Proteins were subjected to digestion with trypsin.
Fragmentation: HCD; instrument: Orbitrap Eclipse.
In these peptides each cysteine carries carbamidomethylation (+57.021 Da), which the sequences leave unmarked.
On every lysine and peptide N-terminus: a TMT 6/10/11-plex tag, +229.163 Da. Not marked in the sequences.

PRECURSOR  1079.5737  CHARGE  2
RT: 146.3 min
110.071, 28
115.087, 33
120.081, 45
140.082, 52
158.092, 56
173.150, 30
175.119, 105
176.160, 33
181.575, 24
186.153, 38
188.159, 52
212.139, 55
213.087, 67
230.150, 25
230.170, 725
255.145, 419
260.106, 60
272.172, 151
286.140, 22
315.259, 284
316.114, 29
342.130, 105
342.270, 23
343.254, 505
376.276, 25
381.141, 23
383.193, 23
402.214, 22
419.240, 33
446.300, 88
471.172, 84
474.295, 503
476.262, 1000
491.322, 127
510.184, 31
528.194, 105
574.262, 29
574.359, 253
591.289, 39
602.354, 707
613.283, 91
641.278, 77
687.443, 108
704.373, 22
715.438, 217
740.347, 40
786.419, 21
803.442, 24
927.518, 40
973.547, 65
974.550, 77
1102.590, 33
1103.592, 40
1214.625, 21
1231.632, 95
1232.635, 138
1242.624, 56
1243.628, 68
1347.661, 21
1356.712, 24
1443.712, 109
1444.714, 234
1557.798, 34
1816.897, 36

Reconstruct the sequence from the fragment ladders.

The precursor has m/z 1079.5737 and charge 2+, which gives a neutral mass of 2157.133 Da.

The y-ion series, read from the C-terminus, with a start of 19.018 (water plus a proton):
y1 175.119: +156.101 = R
y2 272.172: +97.053 = P
y3 419.240: +147.068 = F
y4 476.262: +57.022 = G
y5 591.289: +115.027 = D
y6 704.373: +113.084 = L/I
y7 803.442: +99.069 = V
y9 973.547: +170.105 = maybe A + V, or G + L/I; order not shown
y10 1102.590: +129.043 = E
y11 1231.632: +129.042 = E
y13 1443.712: +212.080 = maybe D + P; order not shown
The whole peptide (MH+) lies 714.43 above the last y ion, matching a stretch of undetermined residues

Here is the b series, read from the N-terminus and starting from a proton (1.007):
b1 343.254: +342.247 = L/I with the terminal +229.16
b2 474.295: +131.041 = M
b3 602.354: +128.059 = Q
b4 715.438: +113.084 = L/I
b6 927.518: +212.080 = maybe D + P; order not shown
b? 1242.624: +315.106 = maybe E + W; order not shown

Joining the ladders at b 1242.624 and y 973.547: 57.02 = G
Joining the ladders at b 1242.624 and y 803.442: 113.08 = L/I

Putting the steps together: LMQL<gap 212.080>EEGLVLDGFPR. This is not a full sequence. L stands for leucine or isoleucine, which have the same mass.

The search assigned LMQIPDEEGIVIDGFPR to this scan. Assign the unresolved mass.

PD accounts for the 212.080 gap (calc. 212.080).
Calculated mass 2157.134 Da; observed 2157.133 Da.

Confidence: 0.99
Peak identities: 175.119 is y1; 272.172 is y2; 419.240 is y3; 476.262 is y4; 591.289 is y5; 704.373 is y6; 803.442 is y7; 973.547 is y9; 1102.590 is y10; 1231.632 is y11; 1443.712 is y13; 343.254 is b1; 474.295 is b2; 602.354 is b3; 715.438 is b4; 927.518 is b6; 1242.624 is b9; 158.092 is y1-NH3; 255.145 is y2-NH3; 402.214 is y3-NH3; 574.262 is y5-NH3; 786.419 is y7-NH3; 315.259 is a1; 446.300 is a2; 574.359 is a3; 687.443 is a4; 1214.625 is a9; 213.087 is int(PD); 260.106 is int(MQ); 286.140 is int(IDG); 316.114 is int(EEG); 342.130 is int(PDE); 471.172 is int(PDEE); 528.194 is int(PDEEG); 641.278 is int(PDEEGI); 120.081 is immonium F; 230.170 is whole tag; 974.550 is y9 isotope; 1103.592 is y10 isotope; 1232.635 is y11 isotope; 1243.628 is b9 isotope